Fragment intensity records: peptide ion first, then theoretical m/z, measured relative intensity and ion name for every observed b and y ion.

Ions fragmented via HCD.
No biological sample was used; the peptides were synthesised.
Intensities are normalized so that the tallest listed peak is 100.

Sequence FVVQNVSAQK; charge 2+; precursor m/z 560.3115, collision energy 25
147.113 7 y1
247.144 100 b2
275.171 4 y2
346.208 21 y3
346.213 21 b3
387.709 5 y7++
433.241 23 y4
437.243 48 y8++
474.271 4 b4
486.777 4 y9++
532.309 9 y5
588.314 3 b5
646.352 31 y6
687.382 3 b6
774.410 36 y7
774.414 36 b7
845.452 1 b8
873.479 76 y8
972.547 4 y9

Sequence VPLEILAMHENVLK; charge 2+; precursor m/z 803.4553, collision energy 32
147.113 89 y1
197.128 92 b2
260.197 40 y2
310.213 30 b3
439.255 90 b4
473.308 24 y4
552.339 41 b5
567.305 16 b10++
602.351 36 y5
624.326 54 b11++
665.423 14 b6
753.921 100 y13++
870.450 41 y7
941.487 89 y8
1054.571 80 y9
1167.655 52 y10
1247.645 29 b11
1296.698 42 y11
1346.714 14 b12
1409.782 37 y12

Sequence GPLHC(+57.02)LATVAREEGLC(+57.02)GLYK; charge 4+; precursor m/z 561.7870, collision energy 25
147.113 9 y1
155.081 6 b2
268.166 16 b3
310.176 4 y2
320.660 3 y5++
339.673 10 b6++
375.192 15 b7++
405.224 2 b4
425.716 8 b8++
465.575 3 y12+++
475.250 3 b9++
480.282 9 y4
499.257 5 y13+++
510.768 1 b10++
535.612 2 b15+++
607.963 3 b17+++
612.806 3 y10++
640.312 15 y5
648.324 52 y11++
659.661 3 y17+++
678.339 6 b6
697.356 7 y18+++
697.858 46 y12++
717.862 3 b13++
746.372 20 b14++
748.382 100 y13++
749.376 40 b7
783.901 25 y14++
802.914 8 b15++
810.418 2 y7
850.424 5 b8
911.440 2 b17++
920.458 3 y16++

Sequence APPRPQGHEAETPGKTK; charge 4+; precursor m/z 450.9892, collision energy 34
147.113 16 y1
169.097 26 b2
248.160 28 y2
265.668 36 y5++
316.192 7 y6++
324.167 8 b9+++
376.255 7 y3
385.532 4 y11+++
421.225 6 b8++
428.218 3 y12+++
433.277 21 y4
475.901 2 b14+++
480.753 2 y9++
485.746 38 b9++
512.602 1 y14+++
521.265 15 b10++
530.330 100 y5
544.953 75 y15+++
577.304 24 y16+++
577.794 2 y11++
585.786 16 b11++
631.377 21 y6
636.310 2 b12++
647.362 2 b6
684.836 3 b13++
690.349 9 y13++
713.347 4 b14++
760.420 13 y7
777.395 1 b15++
816.926 5 y15++
831.457 21 y8
841.443 1 b8
960.500 11 y9
970.485 2 b9

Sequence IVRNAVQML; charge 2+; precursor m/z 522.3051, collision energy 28
132.102 48 y1
263.142 37 y2
391.201 11 y3
391.238 13 b7++
456.758 17 b8++
554.341 14 b5
653.409 47 b6
781.468 100 b7
912.508 26 b8

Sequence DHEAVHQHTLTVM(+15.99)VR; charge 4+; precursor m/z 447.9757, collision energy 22
175.119 12 y1
211.115 5 y3++
253.093 12 b2
260.649 13 y4++
274.187 13 y2
311.173 20 y5++
318.811 4 b8+++
345.154 8 b6++
352.493 42 b9+++
367.715 4 y6++
382.136 4 b3
390.188 43 b10+++
409.183 3 b7++
413.221 4 y10+++
421.223 78 y3
423.871 47 b11+++
453.173 7 b4
456.893 8 b12+++
469.922 4 y12+++
477.712 33 b8++
505.905 7 b13+++
512.937 8 y13+++
520.291 50 y4
528.236 65 b9++
552.241 4 b5
584.778 15 b10++
619.327 4 y10++
621.339 100 y5
635.302 34 b11++
684.836 3 b12++
734.423 6 y6

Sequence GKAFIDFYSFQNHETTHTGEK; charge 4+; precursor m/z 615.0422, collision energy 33
147.113 18 y1
186.124 33 b2
257.161 5 b3
286.145 4 y5++
333.177 13 y3
404.229 15 b4
434.225 21 y4
476.888 8 y12+++
505.899 6 y13+++
517.313 13 b5
520.244 6 y9++
560.253 4 y14+++
571.283 13 y5
577.265 9 y10++
632.340 30 b6
641.295 9 y11++
672.331 8 y6
714.829 33 y12++
758.345 100 y13++
773.379 15 y7
779.409 30 b7
839.876 41 y14++
902.421 12 y8
913.411 15 y15++
970.924 16 y16++
1027.466 4 y17++
1039.480 9 y9
1153.523 7 y10

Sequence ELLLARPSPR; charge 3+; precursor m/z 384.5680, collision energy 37
175.119 24 y1
228.632 8 y4++
243.134 4 b2
272.172 9 y2
306.682 7 y5++
342.201 62 y6++
359.204 6 y3
398.743 100 y7++
455.285 58 y8++
456.257 80 y4
511.827 4 y9++
683.395 1 y6
796.479 1 y7

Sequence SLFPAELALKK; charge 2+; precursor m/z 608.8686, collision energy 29
147.113 5 y1
201.123 60 b2
275.208 3 y2
348.192 15 b3
386.750 1 y7++
388.292 3 y3
435.276 80 y8++
459.329 4 y4
508.811 82 y9++
516.282 1 b5
565.353 1 y10++
572.413 5 y5
645.324 1 b6
701.456 5 y6
758.408 1 b7
772.493 11 y7
829.445 1 b8
869.545 100 y8
942.529 1 b9
1016.614 18 y9

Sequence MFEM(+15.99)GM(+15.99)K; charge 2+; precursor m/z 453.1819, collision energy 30
147.113 17 y1
279.116 33 b2
294.148 4 y2
351.170 25 y3
387.662 20 y6++
408.159 4 b3
498.205 31 y4
627.248 92 y5
774.316 100 y6

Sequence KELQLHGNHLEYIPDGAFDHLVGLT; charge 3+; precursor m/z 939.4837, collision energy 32
120.066 4 y1
233.150 2 y2
258.145 4 b2
371.229 5 b3
499.287 3 b4
529.281 27 b9++
585.823 34 b10++
612.372 4 b5
621.312 4 y12++
639.382 7 y6
650.344 93 b11++
731.875 100 b12++
749.430 11 b6
754.409 3 y7
788.418 51 b13++
894.457 3 b15++
901.478 2 y8
920.495 7 b8
958.487 5 b17++
1029.536 6 y10
1057.554 6 b9
1089.534 13 b19++
1223.611 4 y22++
1241.616 32 y12

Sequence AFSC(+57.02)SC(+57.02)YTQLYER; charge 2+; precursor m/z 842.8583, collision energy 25
175.119 15 y1
219.113 33 b2
304.162 49 y2
306.145 17 b3
466.175 3 b4
467.225 78 y3
553.208 6 b5
580.309 51 y4
610.274 7 y9++
690.290 32 y10++
708.367 39 y5
713.238 3 b6
733.806 64 y11++
807.340 10 y12++
809.415 75 y6
876.302 7 b7
972.479 68 y7
977.349 8 b8
1105.408 10 b9
1132.509 62 y8
1218.492 15 b10
1219.541 100 y9
1379.572 28 y10
1381.555 8 b11
1466.604 45 y11

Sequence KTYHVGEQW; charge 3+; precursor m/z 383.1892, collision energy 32
205.097 56 y1
230.150 6 b2
265.640 20 b4++
343.685 21 b6++
393.213 8 b3
408.206 20 b7++
530.272 100 b4
629.341 15 b5
686.362 8 b6
815.405 25 b7

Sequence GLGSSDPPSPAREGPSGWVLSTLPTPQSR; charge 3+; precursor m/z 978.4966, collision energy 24
171.113 2 b2
175.119 1 y1
228.134 2 b3
262.151 1 y2
315.166 3 b4
343.185 2 y6++
399.727 1 y7++
402.198 1 b5
487.262 6 y4
517.225 18 b6
550.309 1 y10++
588.310 2 y5
599.843 1 y11++
614.278 2 b7
654.813 1 b14++
685.363 100 y6
703.339 1 b15++
711.331 1 b8
746.855 2 b16++
775.366 2 b17++
798.363 4 b9
798.447 15 y7
813.436 2 y15++
841.947 1 y16++
868.405 13 b18++
899.495 15 y8
906.468 1 y17++
917.940 25 b19++
974.482 18 b20++
984.518 1 y18++
986.527 28 y9
1017.998 6 b21++
1068.563 10 y20++
1099.611 26 y10
1112.079 3 y21++
1122.554 1 b12
1125.063 12 b23++
1160.606 9 y22++
1173.590 1 b24++
1198.679 8 y11
1209.132 52 y23++
1224.114 1 b25++
1251.596 2 b13
1266.646 3 y24++
1308.618 1 b14
1310.162 3 y25++
1353.678 1 y26++
1382.188 1 y27++
1384.758 1 y12
1441.780 1 y13
1492.703 1 b16
1528.812 1 y14
1549.724 1 b17
1625.865 1 y15
1735.803 1 b18
1834.872 1 b19